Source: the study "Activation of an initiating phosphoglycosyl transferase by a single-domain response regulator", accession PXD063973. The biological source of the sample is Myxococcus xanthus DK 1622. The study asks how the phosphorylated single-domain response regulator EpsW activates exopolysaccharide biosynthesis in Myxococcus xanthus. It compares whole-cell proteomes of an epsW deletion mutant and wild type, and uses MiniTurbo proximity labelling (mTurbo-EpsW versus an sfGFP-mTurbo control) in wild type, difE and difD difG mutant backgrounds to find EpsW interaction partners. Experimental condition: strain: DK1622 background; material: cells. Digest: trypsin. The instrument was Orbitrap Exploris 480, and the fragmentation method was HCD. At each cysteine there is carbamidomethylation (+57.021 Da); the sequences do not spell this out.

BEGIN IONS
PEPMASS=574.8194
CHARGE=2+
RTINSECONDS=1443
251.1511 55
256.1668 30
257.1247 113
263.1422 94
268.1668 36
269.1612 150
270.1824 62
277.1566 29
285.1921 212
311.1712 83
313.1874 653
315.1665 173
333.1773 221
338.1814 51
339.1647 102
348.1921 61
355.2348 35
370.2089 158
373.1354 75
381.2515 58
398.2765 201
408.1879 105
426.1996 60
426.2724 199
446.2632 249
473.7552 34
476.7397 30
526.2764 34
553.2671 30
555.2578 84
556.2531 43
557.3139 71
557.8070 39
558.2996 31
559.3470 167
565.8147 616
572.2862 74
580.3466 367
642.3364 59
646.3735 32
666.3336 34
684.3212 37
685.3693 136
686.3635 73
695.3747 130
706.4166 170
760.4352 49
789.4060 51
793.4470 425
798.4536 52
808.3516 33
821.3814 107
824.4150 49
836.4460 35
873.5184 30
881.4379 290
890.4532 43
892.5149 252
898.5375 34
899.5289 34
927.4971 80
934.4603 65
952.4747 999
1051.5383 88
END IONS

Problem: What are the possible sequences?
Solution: QQVSFIIEGK
Estimated confidence: very high

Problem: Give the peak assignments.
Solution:
* 257.1247 = b2
* 315.1665 = y3-H2O
* 333.1773 = y3
* 338.1814 = b3-H2O
* 339.1647 = b3-NH3
* 348.1921 = internal-SFI
* 426.1996 = b4-NH3
* 446.2632 = y4
* 559.3470 = y5
* 565.8147 = parent-H2O++
* 572.2862 = b5-H2O
* 685.3693 = b6-H2O
* 706.4166 = y6
* 793.4470 = y7
* 798.4536 = b7-H2O
* 892.5149 = y8
* 927.4971 = b8-H2O

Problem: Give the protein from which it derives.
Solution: Uncharacterized protein (MXAN_4211, Q1D4N7), residues 300 to 309.

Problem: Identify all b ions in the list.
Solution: b2.

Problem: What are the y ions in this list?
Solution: y3, y4, y5, y6, y7 and y8.